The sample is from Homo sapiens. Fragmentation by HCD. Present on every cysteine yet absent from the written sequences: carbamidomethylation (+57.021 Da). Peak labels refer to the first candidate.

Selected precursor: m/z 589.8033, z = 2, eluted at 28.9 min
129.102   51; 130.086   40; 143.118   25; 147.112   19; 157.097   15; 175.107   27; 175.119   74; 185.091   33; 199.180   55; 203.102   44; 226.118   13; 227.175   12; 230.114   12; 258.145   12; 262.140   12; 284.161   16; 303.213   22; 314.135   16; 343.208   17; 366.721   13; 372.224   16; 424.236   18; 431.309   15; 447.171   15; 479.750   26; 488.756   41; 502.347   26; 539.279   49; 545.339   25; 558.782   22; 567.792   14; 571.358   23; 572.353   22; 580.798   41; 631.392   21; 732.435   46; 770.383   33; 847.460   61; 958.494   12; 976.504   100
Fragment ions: y1 +R = 175.119; y2 +K = 303.213; y3 +K = 431.309; y4 +A = 502.347; y5 +E = 631.392; y6 +T = 732.435; y6²⁺ = 366.721; y7 +D = 847.460; y7²⁺ = 424.236; y8 +E = 976.504; y8²⁺ = 488.756; y9²⁺ +T = 539.279; b2 +TT = 203.102; b4 +ED = 447.171; y8-H2O = 958.494; y8-H2O²⁺ = 479.750; b2-H2O = 185.091; b3-H2O = 314.135; a2 = 175.107; parent-H2O²⁺ = 580.798
First choice: TTEDTEAKKR
Est. probability: 0.99
Elemental formula: C47H83N15O20
Calculated monoisotopic mass: 1177.5939 Da
Matched intensity: 61%
Source protein: SAP domain-containing ribonucleoprotein (SARNP, P82979)
Species: Homo sapiens
Order not shown by the fragments: none